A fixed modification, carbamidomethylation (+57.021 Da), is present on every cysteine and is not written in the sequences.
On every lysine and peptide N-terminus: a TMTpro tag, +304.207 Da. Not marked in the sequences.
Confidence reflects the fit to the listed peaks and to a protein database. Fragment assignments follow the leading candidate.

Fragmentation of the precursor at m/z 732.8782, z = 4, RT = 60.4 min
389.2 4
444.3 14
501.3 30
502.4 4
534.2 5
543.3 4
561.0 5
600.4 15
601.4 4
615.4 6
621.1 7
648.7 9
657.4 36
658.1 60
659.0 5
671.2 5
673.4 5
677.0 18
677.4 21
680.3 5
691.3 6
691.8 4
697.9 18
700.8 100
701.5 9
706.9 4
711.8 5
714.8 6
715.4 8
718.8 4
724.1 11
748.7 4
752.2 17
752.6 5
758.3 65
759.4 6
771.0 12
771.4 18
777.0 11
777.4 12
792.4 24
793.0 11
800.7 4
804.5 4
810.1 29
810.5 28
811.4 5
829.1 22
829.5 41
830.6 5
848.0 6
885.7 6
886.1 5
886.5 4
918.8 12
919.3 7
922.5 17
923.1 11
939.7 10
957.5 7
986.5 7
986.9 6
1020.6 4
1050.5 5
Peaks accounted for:
444.3  y4
501.3  y5 +G
600.4  y6 +V
657.4  y7 +G
829.5  y9 +AT
957.5  y11 +GA
543.3  y12^2+ +Q
673.4  y14^2+ +PY
792.4  b11^2+
922.5  b13^2+ +PY
986.5  b14^2+ +Q
658.1  b14^3+
1050.5  b16^2+ +GA
700.8  b16^3+
777.4  b19^3+ +ATG
829.1  b21^3+ +VG
918.8  b24^3+ +GIV
758.3  y8 or b18^3+
502.4  y5 iso1
601.4  y6 iso1
830.6  y9 iso1
Candidate: VESHNHPSYVEPYQGAATGVGGIVR (0.99)
Mods: only the fixed ones | Formula: C123[13C]7H199N35[15N]2O40 | Calculated mass: 2927.4851 Da | Precursor mass error: -0.5 ppm | Intensity explained: 56% | Taxon: Streptomyces formicae

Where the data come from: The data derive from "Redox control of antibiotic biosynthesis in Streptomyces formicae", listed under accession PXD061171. The sample analysed here came from Streptomyces formicae. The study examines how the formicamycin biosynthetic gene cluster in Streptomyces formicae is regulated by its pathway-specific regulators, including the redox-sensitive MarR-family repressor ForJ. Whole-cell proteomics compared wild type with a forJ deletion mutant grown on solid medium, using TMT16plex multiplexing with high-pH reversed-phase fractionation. Experimental condition: material: whole-cell biomass; medium: SFM agar; time: 5 days growth. The protein sample was treated with trypsin for digestion. Instrument: Orbitrap Eclipse (fragmentation by CID). Fragments were measured at unit resolution, so match them within 0.5 m/z.